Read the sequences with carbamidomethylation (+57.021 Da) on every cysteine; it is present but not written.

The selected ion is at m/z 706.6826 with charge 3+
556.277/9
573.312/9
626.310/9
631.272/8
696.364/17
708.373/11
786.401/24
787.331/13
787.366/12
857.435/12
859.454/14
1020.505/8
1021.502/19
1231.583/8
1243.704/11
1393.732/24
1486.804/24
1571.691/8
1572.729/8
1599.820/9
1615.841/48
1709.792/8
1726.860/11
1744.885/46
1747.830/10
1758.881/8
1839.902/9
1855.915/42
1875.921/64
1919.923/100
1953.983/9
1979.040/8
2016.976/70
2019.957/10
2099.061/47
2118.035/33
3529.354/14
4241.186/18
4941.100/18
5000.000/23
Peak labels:
- y7, 786.401
- y8, 857.435
- y9, 1020.505
- y14, 1709.792
- y16, 1919.923
- y17, 2016.976
- y15-CH4SO, 1758.881
- y16-CH4SO, 1855.915
- prec, 2118.035
Best candidate: TPPLYEM(+15.99)HIYAPDEVQAK
Match confidence: 90%
Modified residues: oxidation on M7; Formula: C96H144N22O30S; Monoisotopic mass: 2117.0139 Da; Observed mass: 2117.026 Da; Order not fixed by the main ion series: P3-L4, Y5-I9, P12-K18

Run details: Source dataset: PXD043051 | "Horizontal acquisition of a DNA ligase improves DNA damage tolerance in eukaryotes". Sample from Adineta vaga. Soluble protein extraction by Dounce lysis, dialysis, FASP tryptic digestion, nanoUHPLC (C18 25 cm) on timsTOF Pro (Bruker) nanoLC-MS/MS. Experimental condition: material: whole animal soluble protein extract. Protease used: trypsin. Instrument | timsTOF Pro.